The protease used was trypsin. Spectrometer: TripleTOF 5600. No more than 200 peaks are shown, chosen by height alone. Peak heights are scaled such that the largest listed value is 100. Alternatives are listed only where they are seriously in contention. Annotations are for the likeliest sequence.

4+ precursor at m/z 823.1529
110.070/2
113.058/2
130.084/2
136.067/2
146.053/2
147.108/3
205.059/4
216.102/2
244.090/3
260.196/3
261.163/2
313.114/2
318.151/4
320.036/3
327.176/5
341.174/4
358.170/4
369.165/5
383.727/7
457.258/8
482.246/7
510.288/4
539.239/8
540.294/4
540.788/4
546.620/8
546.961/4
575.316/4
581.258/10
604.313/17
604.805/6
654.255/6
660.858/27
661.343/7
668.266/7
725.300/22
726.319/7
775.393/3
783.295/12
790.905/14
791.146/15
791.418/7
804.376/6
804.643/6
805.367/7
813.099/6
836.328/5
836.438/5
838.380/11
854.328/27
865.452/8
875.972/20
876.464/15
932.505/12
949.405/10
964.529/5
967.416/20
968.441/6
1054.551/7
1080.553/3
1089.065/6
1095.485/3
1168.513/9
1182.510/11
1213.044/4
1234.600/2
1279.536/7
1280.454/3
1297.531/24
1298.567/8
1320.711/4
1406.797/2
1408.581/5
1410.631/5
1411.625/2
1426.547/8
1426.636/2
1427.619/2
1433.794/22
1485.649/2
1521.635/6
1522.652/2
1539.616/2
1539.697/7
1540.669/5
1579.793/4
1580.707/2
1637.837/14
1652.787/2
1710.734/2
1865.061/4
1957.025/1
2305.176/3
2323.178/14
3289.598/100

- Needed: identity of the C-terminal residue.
  It is lysine (K).

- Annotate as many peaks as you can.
  Imm-H at 110.070 | y1-NH3+ at 130.084 | y2+ at 260.196 | internal LM(+15.99)G at 318.151 | b6++ at 341.174 | b4+ at 457.258 | y7-H2O++ at 539.239 | b10++ at 540.294 | b15+++ at 546.620 | b11++ at 604.313 | b12++ at 660.858 | y3+ at 668.266 | y4+ at 783.295 | b14++ at 790.905 | y5-H2O+ at 836.328 | b23+++ at 836.438 | y5+ at 854.328 | b8+ at 865.452 | b16++ at 875.972 | b17++ at 932.505 | y6-H2O+ at 949.405 | b9+ at 964.529 | y6+ at 967.416 | b19++ at 1054.551 | b20-H2O++ at 1089.065 | y7+ at 1095.485 | y8+ at 1182.510 | y19++ at 1213.044 | y9-H2O+ at 1279.536 | y9+ at 1297.531 | b12+ at 1320.711 | y10-H2O+ at 1408.581 | b13+ at 1433.794 | y11-H2O+ at 1521.635 | y11+ at 1539.697 | b15+ at 1637.837 | b21-H2O+ at 2305.176 | b21+ at 2323.178 | parent+ at 3289.598

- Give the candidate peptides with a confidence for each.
  KRGDSHLAVDQLLM(+15.99)GLLEDSQIADC(+305.07)LK (90%)